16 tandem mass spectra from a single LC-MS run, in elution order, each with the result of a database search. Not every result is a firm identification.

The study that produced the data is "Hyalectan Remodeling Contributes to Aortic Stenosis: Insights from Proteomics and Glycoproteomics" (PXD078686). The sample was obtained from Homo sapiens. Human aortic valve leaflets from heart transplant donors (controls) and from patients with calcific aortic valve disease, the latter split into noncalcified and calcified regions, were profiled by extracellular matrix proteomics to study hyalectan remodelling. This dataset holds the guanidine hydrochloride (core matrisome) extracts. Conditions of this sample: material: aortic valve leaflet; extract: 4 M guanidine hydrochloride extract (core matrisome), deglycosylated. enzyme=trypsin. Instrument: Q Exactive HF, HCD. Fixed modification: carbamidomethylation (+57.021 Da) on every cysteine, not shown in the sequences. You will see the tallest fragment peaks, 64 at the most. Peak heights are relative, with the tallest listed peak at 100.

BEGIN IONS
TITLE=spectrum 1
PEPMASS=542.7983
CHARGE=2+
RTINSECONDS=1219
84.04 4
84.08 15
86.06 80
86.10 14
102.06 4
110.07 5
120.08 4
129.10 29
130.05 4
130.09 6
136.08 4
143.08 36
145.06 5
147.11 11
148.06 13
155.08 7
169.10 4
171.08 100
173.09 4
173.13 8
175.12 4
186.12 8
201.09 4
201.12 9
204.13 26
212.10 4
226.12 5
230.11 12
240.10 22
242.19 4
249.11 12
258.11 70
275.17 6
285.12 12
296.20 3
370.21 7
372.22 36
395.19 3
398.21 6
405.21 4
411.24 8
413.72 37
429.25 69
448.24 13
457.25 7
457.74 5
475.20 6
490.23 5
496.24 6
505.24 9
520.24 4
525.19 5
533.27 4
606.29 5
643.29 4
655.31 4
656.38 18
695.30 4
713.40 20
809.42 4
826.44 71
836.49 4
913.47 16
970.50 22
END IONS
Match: VTIKPAPETE
Probability correct: 65%
Alternative assignments: another sequence or form, probability 35%
Ion assignments:
m/z 148.06: y1
m/z 249.11: y2
m/z 475.20: y4
m/z 643.29: y6
m/z 201.12: b2
m/z 836.49: b8
m/z 130.05: y1-H2O
m/z 296.20: b3-H2O
m/z 173.13: a2
m/z 84.04: imm E-H2O
m/z 84.08: imm K-NH3
m/z 86.10: imm L/I
m/z 102.06: imm E

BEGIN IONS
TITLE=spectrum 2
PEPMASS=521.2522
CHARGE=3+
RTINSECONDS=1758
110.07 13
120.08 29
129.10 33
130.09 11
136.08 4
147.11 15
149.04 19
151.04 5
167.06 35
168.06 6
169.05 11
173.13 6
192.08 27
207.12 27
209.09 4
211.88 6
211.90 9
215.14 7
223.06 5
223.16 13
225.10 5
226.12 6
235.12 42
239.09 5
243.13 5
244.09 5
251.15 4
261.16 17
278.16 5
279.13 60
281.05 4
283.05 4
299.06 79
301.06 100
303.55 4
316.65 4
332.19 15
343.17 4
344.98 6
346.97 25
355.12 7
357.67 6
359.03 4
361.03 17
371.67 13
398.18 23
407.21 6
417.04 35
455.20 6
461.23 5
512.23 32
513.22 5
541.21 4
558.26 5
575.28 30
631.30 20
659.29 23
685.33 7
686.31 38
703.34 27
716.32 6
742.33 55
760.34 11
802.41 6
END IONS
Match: (+26)-AHYGGFTVQNEANK
Probability correct: 85%
Alternative assignments: another sequence or form, probability 15%
Mass error: +1.7 ppm
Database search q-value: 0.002
Protein match: Fibrinogen beta chain (FGB, P02675)
Location: 354-367
Ion assignments:
m/z 147.11: y1
m/z 261.16: y2
m/z 332.19: y3
m/z 461.23: y4
m/z 575.28: y5
m/z 703.34: y6
m/z 802.41: y7
m/z 235.12: b2
m/z 398.18: b3
m/z 455.20: b4
m/z 512.23: b5
m/z 659.29: b6
m/z 760.34: b7
m/z 129.10: y1-H2O
m/z 130.09: y1-NH3
m/z 558.26: y5-NH3
m/z 279.13: y5-H2O++
m/z 685.33: y6-H2O
m/z 686.31: y6-NH3
m/z 343.17: y6-H2O++
m/z 742.33: b7-H2O
m/z 371.67: b7-H2O++
m/z 207.12: a2
m/z 631.30: a6
m/z 244.09: internal-NE
m/z 110.07: imm H
m/z 120.08: imm F
m/z 136.08: imm Y

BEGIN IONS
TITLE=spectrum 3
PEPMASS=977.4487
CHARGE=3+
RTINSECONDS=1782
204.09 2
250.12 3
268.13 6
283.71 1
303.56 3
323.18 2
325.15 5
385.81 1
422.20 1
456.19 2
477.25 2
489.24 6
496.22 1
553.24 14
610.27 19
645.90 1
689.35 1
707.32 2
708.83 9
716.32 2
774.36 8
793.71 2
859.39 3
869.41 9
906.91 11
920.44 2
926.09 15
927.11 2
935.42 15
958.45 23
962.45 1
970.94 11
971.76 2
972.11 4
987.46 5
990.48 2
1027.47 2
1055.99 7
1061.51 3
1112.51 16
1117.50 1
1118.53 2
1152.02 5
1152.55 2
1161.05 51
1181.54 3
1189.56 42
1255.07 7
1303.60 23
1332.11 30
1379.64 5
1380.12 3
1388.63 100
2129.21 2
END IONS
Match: GPP(ox)GPMGPP(ox)GLAGPP(ox)GESGREGAP(ox)GAEGSP(ox)GR
Probability correct: 70%
Alternative assignments: another sequence or form, probability 30%
Ion assignments:
m/z 489.24: y5
m/z 859.39: y9
m/z 987.46: y11
m/z 708.83: y15++
m/z 906.91: y19++
m/z 935.42: y20++
m/z 970.94: y21++
m/z 1027.47: y22++
m/z 1055.99: y23++
m/z 1112.51: y24++
m/z 1161.05: y25++
m/z 1189.56: y26++
m/z 1255.07: y27++
m/z 1303.60: y28++
m/z 1332.11: y29++
m/z 1388.63: y30++
m/z 926.09: y30+++
m/z 958.45: y31+++
m/z 268.13: b3
m/z 325.15: b4
m/z 422.20: b5
m/z 553.24: b6
m/z 610.27: b7
m/z 707.32: b8
m/z 990.48: b11
m/z 1061.51: b12
m/z 1118.53: b13
m/z 1152.02: y25-H2O++
m/z 1152.55: y25-NH3++
m/z 1379.64: y30-H2O++
m/z 1380.12: y30-NH3++
m/z 250.12: b3-H2O
m/z 971.76: prec-NH3+++
m/z 456.19: internal-P(ox)GPMG
m/z 496.22: internal-PP(ox)GPM

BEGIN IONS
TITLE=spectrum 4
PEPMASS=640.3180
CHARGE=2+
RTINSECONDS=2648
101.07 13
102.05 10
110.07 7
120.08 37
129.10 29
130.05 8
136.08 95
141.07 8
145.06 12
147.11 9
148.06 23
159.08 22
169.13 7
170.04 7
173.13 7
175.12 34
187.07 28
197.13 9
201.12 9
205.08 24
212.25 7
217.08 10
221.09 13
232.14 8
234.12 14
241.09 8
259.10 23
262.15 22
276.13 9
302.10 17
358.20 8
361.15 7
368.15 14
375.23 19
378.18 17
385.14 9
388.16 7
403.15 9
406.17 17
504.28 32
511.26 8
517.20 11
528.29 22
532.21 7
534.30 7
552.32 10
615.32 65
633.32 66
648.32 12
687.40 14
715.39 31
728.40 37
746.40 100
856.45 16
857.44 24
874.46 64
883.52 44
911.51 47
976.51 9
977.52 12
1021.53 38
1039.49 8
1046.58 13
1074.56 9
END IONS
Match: GSNFQLEEISR
Probability correct: 99%
Mass error: +0.8 ppm
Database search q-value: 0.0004
Protein match: Alpha-2-HS-glycoprotein (AHSG, P02765)
Location: 177-187
Ion assignments:
m/z 175.12: y1
m/z 262.15: y2
m/z 375.23: y3
m/z 504.28: y4
m/z 633.32: y5
m/z 746.40: y6
m/z 874.46: y7
m/z 1021.53: y8
m/z 145.06: b2
m/z 259.10: b3
m/z 406.17: b4
m/z 856.45: y7-H2O
m/z 857.44: y7-NH3
m/z 241.09: b3-H2O
m/z 388.16: b4-H2O
m/z 517.20: b5-NH3
m/z 378.18: a4
m/z 173.13: internal-IS-CO
m/z 201.12: internal-IS
m/z 276.13: internal-FQ
m/z 101.07: imm Q
m/z 102.05: imm E
m/z 120.08: imm F

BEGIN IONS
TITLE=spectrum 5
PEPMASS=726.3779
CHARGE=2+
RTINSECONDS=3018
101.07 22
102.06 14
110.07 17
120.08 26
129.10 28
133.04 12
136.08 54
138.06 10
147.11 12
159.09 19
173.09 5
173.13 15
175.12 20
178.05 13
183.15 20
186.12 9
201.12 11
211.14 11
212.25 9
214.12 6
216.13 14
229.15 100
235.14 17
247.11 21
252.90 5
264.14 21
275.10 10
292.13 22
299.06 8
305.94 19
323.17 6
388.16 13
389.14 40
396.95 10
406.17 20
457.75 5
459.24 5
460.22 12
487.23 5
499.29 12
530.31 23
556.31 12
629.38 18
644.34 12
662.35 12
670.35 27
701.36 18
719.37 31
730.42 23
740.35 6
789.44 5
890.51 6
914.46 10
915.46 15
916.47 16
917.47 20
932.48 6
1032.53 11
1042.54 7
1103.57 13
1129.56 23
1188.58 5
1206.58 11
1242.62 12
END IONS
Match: QYNVGPSVSKYPL
Probability correct: 75%
Alternative assignments: another sequence or form, probability 25%
Ion assignments:
m/z 229.15: y2
m/z 890.51: y8
m/z 662.35: y12++
m/z 292.13: b2
m/z 406.17: b3
m/z 211.14: y2-H2O
m/z 275.10: b2-NH3
m/z 388.16: b3-H2O
m/z 389.14: b3-NH3
m/z 487.23: b4-H2O
m/z 1042.54: b10-H2O
m/z 1206.58: b11-NH3
m/z 101.07: a1
m/z 264.14: a2
m/z 499.29: internal-PSVSK
m/z 136.08: imm Y

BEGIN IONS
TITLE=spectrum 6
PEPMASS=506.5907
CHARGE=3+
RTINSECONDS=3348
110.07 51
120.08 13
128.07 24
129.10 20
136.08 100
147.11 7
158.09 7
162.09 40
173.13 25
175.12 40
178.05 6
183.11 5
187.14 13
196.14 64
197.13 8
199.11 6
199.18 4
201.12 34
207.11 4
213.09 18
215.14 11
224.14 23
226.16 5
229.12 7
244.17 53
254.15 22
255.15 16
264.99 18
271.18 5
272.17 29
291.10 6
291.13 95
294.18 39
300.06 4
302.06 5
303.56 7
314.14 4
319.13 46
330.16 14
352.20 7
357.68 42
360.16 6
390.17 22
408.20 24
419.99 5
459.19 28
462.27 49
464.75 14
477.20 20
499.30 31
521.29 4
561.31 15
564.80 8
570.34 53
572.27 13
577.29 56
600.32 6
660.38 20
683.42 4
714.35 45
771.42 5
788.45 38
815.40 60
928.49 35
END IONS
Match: (+26)-YEASILTHDSSIR
Probability correct: 85%
Alternative assignments: another sequence or form, probability 15%
Mass error: -1.3 ppm
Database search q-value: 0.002
Protein match: Fibrinogen gamma chain (FGG, P02679)
Location: 122-134
Ion assignments:
m/z 175.12: y1
m/z 462.27: y4
m/z 577.29: y5
m/z 714.35: y6
m/z 357.68: y6++
m/z 815.40: y7
m/z 408.20: y7++
m/z 928.49: y8
m/z 464.75: y8++
m/z 521.29: y9++
m/z 564.80: y10++
m/z 600.32: y11++
m/z 319.13: b2
m/z 390.17: b3
m/z 477.20: b4
m/z 572.27: b10++
m/z 158.09: y1-NH3
m/z 271.18: y2-NH3
m/z 459.19: b4-H2O
m/z 162.09: a1
m/z 291.13: a2
m/z 173.13: internal-SI-CO
m/z 183.11: internal-SI-H2O
m/z 187.14: internal-LT-CO
m/z 197.13: internal-LT-H2O
m/z 201.12: internal-SI
m/z 215.14: internal-LT
m/z 352.20: internal-LTH
m/z 110.07: imm H
m/z 136.08: imm Y

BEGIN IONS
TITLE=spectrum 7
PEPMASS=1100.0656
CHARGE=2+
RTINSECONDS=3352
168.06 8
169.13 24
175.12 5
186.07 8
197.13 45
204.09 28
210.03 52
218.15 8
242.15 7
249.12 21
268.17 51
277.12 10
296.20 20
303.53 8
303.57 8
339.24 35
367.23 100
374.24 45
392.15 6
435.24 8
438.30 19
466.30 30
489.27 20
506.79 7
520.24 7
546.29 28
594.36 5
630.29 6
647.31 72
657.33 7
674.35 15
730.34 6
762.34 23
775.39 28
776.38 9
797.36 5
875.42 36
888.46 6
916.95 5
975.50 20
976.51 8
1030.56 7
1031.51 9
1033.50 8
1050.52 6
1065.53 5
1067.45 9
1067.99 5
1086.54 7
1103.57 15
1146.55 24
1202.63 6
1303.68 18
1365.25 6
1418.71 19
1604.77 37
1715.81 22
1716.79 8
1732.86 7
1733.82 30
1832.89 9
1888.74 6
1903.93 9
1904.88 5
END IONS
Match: VPVAVQ(deam)GEDTVQSLTQGDGVAK
Probability correct: 95%
Mass error: +4.5 ppm
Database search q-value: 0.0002
Protein match: Complement C3 (C3, P01024)
Location: 387-408
Ion assignments:
m/z 218.15: y2
m/z 374.24: y4
m/z 489.27: y5
m/z 546.29: y6
m/z 674.35: y7
m/z 775.39: y8
m/z 888.46: y9
m/z 975.50: y10
m/z 1103.57: y11
m/z 1202.63: y12
m/z 1303.68: y13
m/z 1418.71: y14
m/z 1604.77: y16
m/z 1733.82: y17
m/z 1832.89: y18
m/z 916.95: y18++
m/z 1903.93: y19
m/z 1050.52: y21++
m/z 197.13: b2
m/z 296.20: b3
m/z 367.23: b4
m/z 466.30: b5
m/z 657.33: y7-NH3
m/z 1086.54: y11-NH3
m/z 1715.81: y17-H2O
m/z 1716.79: y17-NH3
m/z 169.13: a2
m/z 339.24: a4
m/z 438.30: a5
m/z 268.17: internal-PVA

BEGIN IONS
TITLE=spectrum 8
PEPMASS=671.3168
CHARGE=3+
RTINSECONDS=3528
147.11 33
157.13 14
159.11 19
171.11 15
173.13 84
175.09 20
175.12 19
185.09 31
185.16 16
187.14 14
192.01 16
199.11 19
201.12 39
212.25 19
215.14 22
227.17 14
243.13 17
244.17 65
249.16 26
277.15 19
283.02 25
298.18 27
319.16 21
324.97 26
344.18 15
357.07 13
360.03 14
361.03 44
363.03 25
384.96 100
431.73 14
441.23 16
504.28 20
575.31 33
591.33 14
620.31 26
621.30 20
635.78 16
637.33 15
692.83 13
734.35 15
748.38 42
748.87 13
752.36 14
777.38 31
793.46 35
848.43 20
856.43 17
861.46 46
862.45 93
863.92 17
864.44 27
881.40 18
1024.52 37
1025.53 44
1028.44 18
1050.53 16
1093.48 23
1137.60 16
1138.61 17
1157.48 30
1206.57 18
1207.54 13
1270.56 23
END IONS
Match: MGPTELLIEM(ox)EDW(kyn)KGDK
Probability correct: 90%
Mass error: +0.4 ppm
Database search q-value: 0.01
Protein match: Fibrinogen beta chain (FGB, P02675)
Location: 335-351
Ion assignments:
m/z 147.11: y1
m/z 319.16: y3
m/z 637.33: y5
m/z 752.36: y6
m/z 881.40: y7
m/z 1028.44: y8
m/z 1157.48: y9
m/z 1270.56: y10
m/z 635.78: y10++
m/z 748.87: y12++
m/z 863.92: y14++
m/z 620.31: y5-NH3
m/z 734.35: y6-H2O
m/z 1093.48: y9-CH4SO
m/z 1206.57: y10-CH4SO

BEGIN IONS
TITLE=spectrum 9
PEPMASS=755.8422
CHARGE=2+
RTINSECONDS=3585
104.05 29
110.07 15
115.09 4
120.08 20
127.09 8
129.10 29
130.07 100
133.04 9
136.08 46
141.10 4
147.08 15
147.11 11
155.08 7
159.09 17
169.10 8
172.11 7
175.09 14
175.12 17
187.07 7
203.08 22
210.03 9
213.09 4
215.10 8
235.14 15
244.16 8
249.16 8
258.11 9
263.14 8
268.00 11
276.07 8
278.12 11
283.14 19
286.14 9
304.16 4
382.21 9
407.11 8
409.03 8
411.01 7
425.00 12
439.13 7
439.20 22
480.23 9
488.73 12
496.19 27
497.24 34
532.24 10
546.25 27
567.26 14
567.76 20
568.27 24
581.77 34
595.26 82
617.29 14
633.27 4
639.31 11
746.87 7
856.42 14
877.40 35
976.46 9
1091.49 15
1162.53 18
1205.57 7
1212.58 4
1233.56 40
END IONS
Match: DWHGVPGQVDAAMAG
Probability correct: 99%
Mass error: +1.8 ppm
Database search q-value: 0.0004
Protein match: Vitronectin (VTN, P04004)
Location: 338-352
Ion assignments:
m/z 147.08: y2
m/z 278.12: y3
m/z 496.19: b4
m/z 595.26: b5
m/z 877.40: b8
m/z 439.20: b8++
m/z 976.46: b9
m/z 488.73: b9++
m/z 1091.49: b10
m/z 546.25: b10++
m/z 1162.53: b11
m/z 581.77: b11++
m/z 1233.56: b12
m/z 617.29: b12++
m/z 480.23: b9-NH3++
m/z 567.26: a5
m/z 1205.57: a12
m/z 127.09: internal-PG-CO
m/z 155.08: internal-PG
m/z 175.09: internal-AM-CO
m/z 187.07: internal-DA
m/z 203.08: internal-AM
m/z 215.10: internal-VD
m/z 258.11: internal-DAA
m/z 283.14: internal-PGQ
m/z 286.14: internal-VDA
m/z 382.21: internal-VPGQ
m/z 568.27: internal-PGQVDA
m/z 104.05: imm M
m/z 110.07: imm H
m/z 159.09: imm W

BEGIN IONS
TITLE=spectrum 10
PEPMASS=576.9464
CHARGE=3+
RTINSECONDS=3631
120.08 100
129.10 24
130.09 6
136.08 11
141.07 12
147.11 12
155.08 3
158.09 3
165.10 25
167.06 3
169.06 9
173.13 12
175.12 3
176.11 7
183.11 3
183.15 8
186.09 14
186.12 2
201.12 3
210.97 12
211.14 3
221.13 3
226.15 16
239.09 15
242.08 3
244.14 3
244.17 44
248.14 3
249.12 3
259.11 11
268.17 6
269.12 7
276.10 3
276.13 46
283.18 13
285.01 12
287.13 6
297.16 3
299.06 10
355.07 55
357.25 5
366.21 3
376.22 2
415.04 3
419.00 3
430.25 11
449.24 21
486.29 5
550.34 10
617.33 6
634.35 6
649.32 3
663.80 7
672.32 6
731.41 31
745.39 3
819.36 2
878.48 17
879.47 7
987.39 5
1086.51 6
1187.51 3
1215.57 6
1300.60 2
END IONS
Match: ANTVQEATFQMELPK with a sodium ion in place of a proton (+21.982 Da); the site is not settled
Probability correct: 90%
Protein match: Inter-alpha-trypsin inhibitor heavy chain H4 (ITIH4, Q14624)
Location: 61-75
Ion assignments:
m/z 147.11: y1
m/z 244.17: y2
m/z 357.25: y3
m/z 486.29: y4
m/z 617.33: y5
m/z 745.39: y6
m/z 1215.57: y10
m/z 672.32: y11++
m/z 186.09: b2
m/z 287.13: b3
m/z 129.10: y1-H2O
m/z 130.09: y1-NH3
m/z 226.15: y2-H2O
m/z 663.80: y11-NH3++
m/z 169.06: b2-NH3
m/z 269.12: b3-H2O
m/z 819.36: b8-H2O
m/z 158.09: a2
m/z 120.08: imm F

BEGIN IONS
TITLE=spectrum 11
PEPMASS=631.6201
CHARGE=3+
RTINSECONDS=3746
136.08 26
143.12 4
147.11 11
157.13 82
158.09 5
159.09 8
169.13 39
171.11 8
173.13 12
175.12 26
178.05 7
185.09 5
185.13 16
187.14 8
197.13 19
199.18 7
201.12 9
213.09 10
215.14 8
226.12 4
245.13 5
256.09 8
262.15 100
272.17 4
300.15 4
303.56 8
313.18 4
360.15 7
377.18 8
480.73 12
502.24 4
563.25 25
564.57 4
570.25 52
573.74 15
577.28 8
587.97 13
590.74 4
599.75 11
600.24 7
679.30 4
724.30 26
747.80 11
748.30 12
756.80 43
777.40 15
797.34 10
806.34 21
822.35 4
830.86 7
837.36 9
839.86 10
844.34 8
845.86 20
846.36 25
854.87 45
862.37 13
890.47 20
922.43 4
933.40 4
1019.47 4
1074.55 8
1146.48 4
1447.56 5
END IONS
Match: AIPVAQDLNAPSDWDSR with a calcium ion in place of two protons (+37.947 Da); the site is not settled
Probability correct: 90%
Protein match: Osteopontin (SPP1, P10451)
Location: 204-220
Ion assignments:
m/z 175.12: y1
m/z 262.15: y2
m/z 377.18: y3
m/z 563.25: y4
m/z 862.37: y7
m/z 756.80: y13++
m/z 806.34: y14++
m/z 854.87: y15++
m/z 570.25: y15+++
m/z 185.13: b2
m/z 158.09: y1-NH3
m/z 245.13: y2-NH3
m/z 360.15: y3-NH3
m/z 747.80: y13-H2O++
m/z 797.34: y14-H2O++
m/z 845.86: y15-H2O++
m/z 846.36: y15-NH3++
m/z 157.13: a2
m/z 143.12: internal-VA-CO
m/z 169.13: internal-PV-CO
m/z 171.11: internal-VA
m/z 185.09: internal-PS
m/z 197.13: internal-PV
m/z 159.09: imm W
m/z 748.30: y13-H2O++ isotope

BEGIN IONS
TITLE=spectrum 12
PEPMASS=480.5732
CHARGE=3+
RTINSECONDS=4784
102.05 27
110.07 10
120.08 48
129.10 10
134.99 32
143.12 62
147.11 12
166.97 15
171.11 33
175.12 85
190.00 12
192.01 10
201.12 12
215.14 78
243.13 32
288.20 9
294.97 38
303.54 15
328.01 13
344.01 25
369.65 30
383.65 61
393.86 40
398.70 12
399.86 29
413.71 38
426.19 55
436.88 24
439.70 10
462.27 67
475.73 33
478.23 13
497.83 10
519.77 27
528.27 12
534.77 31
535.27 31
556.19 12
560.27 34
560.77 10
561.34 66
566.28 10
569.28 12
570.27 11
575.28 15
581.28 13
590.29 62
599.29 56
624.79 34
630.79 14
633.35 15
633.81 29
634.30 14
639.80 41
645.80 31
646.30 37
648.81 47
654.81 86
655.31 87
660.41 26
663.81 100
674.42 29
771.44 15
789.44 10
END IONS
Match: LEELENLVSSLR and a calcium ion in place of two protons (+37.947 Da), position not fixed by the fragments
Probability correct: 90%
Protein match: Tenascin (TNC, P24821)
Location: 126-137
Ion assignments:
m/z 175.12: y1
m/z 288.20: y2
m/z 462.27: y4
m/z 561.34: y5
m/z 674.42: y6
m/z 478.23: y8++
m/z 534.77: y9++
m/z 599.29: y10++
m/z 399.86: y10+++
m/z 663.81: y11++
m/z 243.13: b2
m/z 771.44: y7-NH3
m/z 590.29: y10-H2O++
m/z 654.81: y11-H2O++
m/z 215.14: a2
m/z 201.12: internal-SL
m/z 102.05: imm E
m/z 535.27: y9++ isotope
m/z 655.31: y11-H2O++ isotope

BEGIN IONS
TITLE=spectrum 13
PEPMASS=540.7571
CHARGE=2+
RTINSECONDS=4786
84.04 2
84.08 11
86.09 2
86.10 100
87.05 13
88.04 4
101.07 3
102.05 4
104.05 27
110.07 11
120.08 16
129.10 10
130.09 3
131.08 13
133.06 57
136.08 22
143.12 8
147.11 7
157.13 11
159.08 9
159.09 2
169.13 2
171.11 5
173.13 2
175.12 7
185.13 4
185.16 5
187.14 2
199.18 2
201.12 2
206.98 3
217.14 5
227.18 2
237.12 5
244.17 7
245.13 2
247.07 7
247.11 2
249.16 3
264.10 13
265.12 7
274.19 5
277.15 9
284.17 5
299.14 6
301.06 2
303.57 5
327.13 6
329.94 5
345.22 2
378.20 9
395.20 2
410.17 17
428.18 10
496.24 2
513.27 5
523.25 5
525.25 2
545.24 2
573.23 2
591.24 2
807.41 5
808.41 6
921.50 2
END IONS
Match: YYTYLIMN
Probability correct: 95%
Mass error: -0.1 ppm
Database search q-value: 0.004
Protein match: Complement C3 (C3, P01024)
Location: 489-496
Ion assignments:
m/z 133.06: y1
m/z 264.10: y2
m/z 327.13: b2
m/z 428.18: b3
m/z 591.24: b4
m/z 247.07: y2-NH3
m/z 410.17: b3-H2O
m/z 573.23: b4-H2O
m/z 299.14: a2
m/z 199.18: internal-LI-CO
m/z 217.14: internal-IM-CO
m/z 227.18: internal-LI
m/z 237.12: internal-YT-CO
m/z 245.13: internal-IM
m/z 247.11: internal-YT-H2O
m/z 249.16: internal-YL-CO
m/z 265.12: internal-YT
m/z 277.15: internal-YL
m/z 378.20: internal-TYL
m/z 86.10: imm L/I
m/z 87.05: imm N
m/z 104.05: imm M
m/z 136.08: imm Y

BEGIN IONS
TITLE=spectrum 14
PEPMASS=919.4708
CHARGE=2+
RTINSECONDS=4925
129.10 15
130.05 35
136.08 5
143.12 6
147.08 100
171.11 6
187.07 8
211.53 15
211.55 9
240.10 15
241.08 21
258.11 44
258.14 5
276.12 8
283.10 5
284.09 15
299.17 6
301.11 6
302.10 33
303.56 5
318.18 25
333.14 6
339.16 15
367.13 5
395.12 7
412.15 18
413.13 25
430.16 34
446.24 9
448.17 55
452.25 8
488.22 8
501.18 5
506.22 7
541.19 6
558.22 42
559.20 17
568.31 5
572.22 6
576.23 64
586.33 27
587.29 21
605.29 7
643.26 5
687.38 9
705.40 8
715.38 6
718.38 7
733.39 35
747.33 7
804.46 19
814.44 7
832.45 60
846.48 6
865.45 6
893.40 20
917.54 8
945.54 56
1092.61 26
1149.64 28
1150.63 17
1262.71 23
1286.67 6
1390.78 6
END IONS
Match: KVEGTAFVIFGIQDGEQ
Probability correct: 99%
Mass error: +0.7 ppm
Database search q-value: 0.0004
Protein match: Complement C3 (C3, P01024)
Location: 264-280
Ion assignments:
m/z 147.08: y1
m/z 276.12: y2
m/z 333.14: y3
m/z 448.17: y4
m/z 576.23: y5
m/z 893.40: y8
m/z 586.33: b6
m/z 733.39: b7
m/z 832.45: b8
m/z 945.54: b9
m/z 1092.61: b10
m/z 1149.64: b11
m/z 1262.71: b12
m/z 1390.78: b13
m/z 130.05: y1-NH3
m/z 258.11: y2-H2O
m/z 430.16: y4-H2O
m/z 558.22: y5-H2O
m/z 559.20: y5-NH3
m/z 568.31: b6-H2O
m/z 715.38: b7-H2O
m/z 814.44: b8-H2O
m/z 687.38: b13-NH3++
m/z 705.40: a7
m/z 804.46: a8
m/z 143.12: internal-GI-CO
m/z 171.11: internal-GI
m/z 187.07: internal-EG
m/z 284.09: internal-DGE-H2O
m/z 299.17: internal-GIQ
m/z 301.11: internal-QDG
m/z 302.10: internal-DGE
m/z 318.18: internal-AFV
m/z 446.24: internal-FGIQ

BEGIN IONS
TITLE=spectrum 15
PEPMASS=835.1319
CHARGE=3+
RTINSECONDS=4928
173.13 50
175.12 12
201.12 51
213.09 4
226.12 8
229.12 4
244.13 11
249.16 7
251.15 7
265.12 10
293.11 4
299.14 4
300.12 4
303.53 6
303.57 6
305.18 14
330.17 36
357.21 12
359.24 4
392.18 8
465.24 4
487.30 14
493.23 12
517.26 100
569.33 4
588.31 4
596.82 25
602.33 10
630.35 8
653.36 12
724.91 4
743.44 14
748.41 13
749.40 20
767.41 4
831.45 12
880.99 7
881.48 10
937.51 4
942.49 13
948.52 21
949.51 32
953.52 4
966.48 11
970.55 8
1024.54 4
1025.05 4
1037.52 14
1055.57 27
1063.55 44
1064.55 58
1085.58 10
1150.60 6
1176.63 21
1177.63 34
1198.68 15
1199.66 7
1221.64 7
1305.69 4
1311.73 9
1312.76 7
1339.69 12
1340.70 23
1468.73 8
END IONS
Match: KDIVTNN(deam)GVIHLIDQVLIPDSAK
Probability correct: 80%
Alternative assignments: KDIVTN(deam)NGVIHLIDQVLIPDSAK, probability 15%
The site of the modification is ambiguous.
Protein match: Periostin (POSTN, Q15063)
Location: 349-371
Ion assignments, taking the likeliest candidate:
m/z 305.18: y3
m/z 517.26: y5
m/z 630.35: y6
m/z 743.44: y7
m/z 970.55: y9
m/z 1085.58: y10
m/z 1198.68: y11
m/z 1311.73: y12
m/z 724.91: y13++
m/z 1024.54: y19++
m/z 244.13: b2
m/z 357.21: b3
m/z 942.49: b9
m/z 1055.57: b10
m/z 596.82: b11++
m/z 1305.69: b12
m/z 653.36: b12++
m/z 767.41: b14++
m/z 831.45: b15++
m/z 880.99: b16++
m/z 937.51: b17++
m/z 201.12: y2-NH3
m/z 953.52: y9-NH3
m/z 226.12: b2-H2O
m/z 588.31: b11-NH3++
m/z 213.09: internal-PD
m/z 229.12: internal-DI
m/z 251.15: internal-IH
m/z 300.12: internal-PDS
m/z 881.48: b16++ isotope

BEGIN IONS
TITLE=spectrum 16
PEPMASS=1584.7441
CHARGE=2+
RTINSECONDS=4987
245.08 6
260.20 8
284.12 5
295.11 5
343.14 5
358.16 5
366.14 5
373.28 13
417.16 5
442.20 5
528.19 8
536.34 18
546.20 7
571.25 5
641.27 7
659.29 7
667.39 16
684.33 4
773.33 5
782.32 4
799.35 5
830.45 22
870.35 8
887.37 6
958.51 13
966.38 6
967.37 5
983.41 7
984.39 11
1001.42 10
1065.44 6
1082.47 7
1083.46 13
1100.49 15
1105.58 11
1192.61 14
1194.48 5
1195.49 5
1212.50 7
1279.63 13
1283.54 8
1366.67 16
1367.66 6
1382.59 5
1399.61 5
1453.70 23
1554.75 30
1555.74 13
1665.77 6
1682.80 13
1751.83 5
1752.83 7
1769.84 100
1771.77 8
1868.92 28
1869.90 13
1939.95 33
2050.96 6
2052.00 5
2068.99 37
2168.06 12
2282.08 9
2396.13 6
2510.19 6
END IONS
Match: N(deam)SVDELNNNVEAVSQTSSSSFQYMYLLK
Probability correct: 95%
Mass error: +4.2 ppm
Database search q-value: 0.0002
Protein match: Fibrinogen beta chain (FGB, P02675)
Location: 125-152
Ion assignments:
m/z 260.20: y2
m/z 373.28: y3
m/z 536.34: y4
m/z 667.39: y5
m/z 830.45: y6
m/z 958.51: y7
m/z 1105.58: y8
m/z 1192.61: y9
m/z 1279.63: y10
m/z 1366.67: y11
m/z 1453.70: y12
m/z 1554.75: y13
m/z 1682.80: y14
m/z 1769.84: y15
m/z 1868.92: y16
m/z 1939.95: y17
m/z 2068.99: y18
m/z 2168.06: y19
m/z 2282.08: y20
m/z 2396.13: y21
m/z 2510.19: y22
m/z 417.16: b4
m/z 546.20: b5
m/z 659.29: b6
m/z 773.33: b7
m/z 887.37: b8
m/z 1001.42: b9
m/z 1100.49: b10
m/z 1665.77: y14-NH3
m/z 1751.83: y15-H2O
m/z 1752.83: y15-NH3
m/z 2050.96: y18-H2O
m/z 1367.66: y24-H2O++
m/z 284.12: b3-H2O
m/z 528.19: b5-H2O
m/z 641.27: b6-H2O
m/z 870.35: b8-NH3
m/z 983.41: b9-H2O
m/z 984.39: b9-NH3
m/z 1082.47: b10-H2O
m/z 1083.46: b10-NH3
m/z 1212.50: b11-NH3
m/z 1283.54: b12-NH3
m/z 1382.59: b13-NH3
m/z 245.08: internal-DE
m/z 295.11: internal-YM
m/z 343.14: internal-NNN
m/z 358.16: internal-DEL
m/z 442.20: internal-NNNV